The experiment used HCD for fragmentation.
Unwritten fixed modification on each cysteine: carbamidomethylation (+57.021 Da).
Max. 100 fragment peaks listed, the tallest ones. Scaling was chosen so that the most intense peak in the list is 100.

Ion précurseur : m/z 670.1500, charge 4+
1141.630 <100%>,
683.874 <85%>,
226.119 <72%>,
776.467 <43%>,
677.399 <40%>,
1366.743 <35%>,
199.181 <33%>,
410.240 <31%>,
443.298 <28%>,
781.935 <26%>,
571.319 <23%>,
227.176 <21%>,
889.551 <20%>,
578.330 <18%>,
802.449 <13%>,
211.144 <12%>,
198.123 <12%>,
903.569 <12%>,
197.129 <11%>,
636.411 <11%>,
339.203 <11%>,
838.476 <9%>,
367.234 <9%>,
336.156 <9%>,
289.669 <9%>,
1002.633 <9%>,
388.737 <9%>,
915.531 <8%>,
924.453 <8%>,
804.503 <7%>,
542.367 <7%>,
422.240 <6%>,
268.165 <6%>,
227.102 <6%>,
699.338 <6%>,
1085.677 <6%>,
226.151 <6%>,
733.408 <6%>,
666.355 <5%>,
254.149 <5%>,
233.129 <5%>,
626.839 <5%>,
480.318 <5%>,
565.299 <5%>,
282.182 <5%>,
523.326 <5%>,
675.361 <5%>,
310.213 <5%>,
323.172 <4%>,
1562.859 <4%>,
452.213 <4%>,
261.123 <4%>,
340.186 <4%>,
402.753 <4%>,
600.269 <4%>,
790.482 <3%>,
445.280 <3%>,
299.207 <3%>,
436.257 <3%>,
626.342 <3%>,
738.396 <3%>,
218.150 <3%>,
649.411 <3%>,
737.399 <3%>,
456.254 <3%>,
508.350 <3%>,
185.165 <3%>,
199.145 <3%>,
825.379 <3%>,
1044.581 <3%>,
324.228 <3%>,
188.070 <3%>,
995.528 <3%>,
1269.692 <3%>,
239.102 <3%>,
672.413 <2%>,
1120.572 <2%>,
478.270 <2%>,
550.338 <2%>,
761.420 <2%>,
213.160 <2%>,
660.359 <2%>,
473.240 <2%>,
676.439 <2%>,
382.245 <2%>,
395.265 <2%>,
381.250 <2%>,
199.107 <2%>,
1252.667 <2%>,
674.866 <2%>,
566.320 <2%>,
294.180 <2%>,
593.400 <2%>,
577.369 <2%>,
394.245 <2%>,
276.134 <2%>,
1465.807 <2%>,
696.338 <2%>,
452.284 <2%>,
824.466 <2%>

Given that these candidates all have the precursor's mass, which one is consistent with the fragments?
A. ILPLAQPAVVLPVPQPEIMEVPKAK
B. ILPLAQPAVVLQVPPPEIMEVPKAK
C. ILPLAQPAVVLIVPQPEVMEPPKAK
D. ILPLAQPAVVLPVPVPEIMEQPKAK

Answer: A

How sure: 99%
Fragment assignments: VL-CO internal = 185.165; PV internal = 197.129; QP-CO internal = 198.123; PE-CO internal = 199.107; VV internal = 199.145; a_2 = 199.181; LP internal = 211.144; VL internal = 213.160; y_2 = 218.150; QP internal = 226.119; PE internal = 227.102; b_2 = 227.176; PAV internal = 268.165; PLA internal = 282.182; PVP internal = 294.180; VLP internal = 310.213; PQP internal = 323.172; b_3 = 324.228; PEI internal = 340.186; PAVV internal = 367.234; LPLA internal = 395.265; PLAQ internal = 410.240; PVPQ internal = 422.240; y_4 = 443.298; PQPE internal = 452.213; y_12(3+) = 456.254; IMEV internal = 473.240; PAVVL internal = 480.318; b_5 = 508.350; y_5 = 542.367; PQPEI internal = 565.299; y_10(2+) = 571.319; PAVVLP internal = 577.369; PLAQPA internal = 578.330; PEIME internal = 600.269; y_11-H2O(2+) = 626.342; y_11-NH3(2+) = 626.839; b_6 = 636.411; y_12-H2O(2+) = 674.866; y_12-NH3(2+) = 675.361; y_12(2+) = 683.874; PQPEIM internal = 696.338; PEIMEV internal = 699.338; y_13(2+) = 733.408; y_14(2+) = 781.935; y_7 = 802.449; b_8 = 804.503; y_15(2+) = 838.476; b_9 = 903.569; y_8 = 915.531; b_10 = 1002.633; y_9 = 1044.581; y_10 = 1141.630; y_11-NH3 = 1252.667; y_11 = 1269.692; y_12 = 1366.743; y_13 = 1465.807; y_14 = 1562.859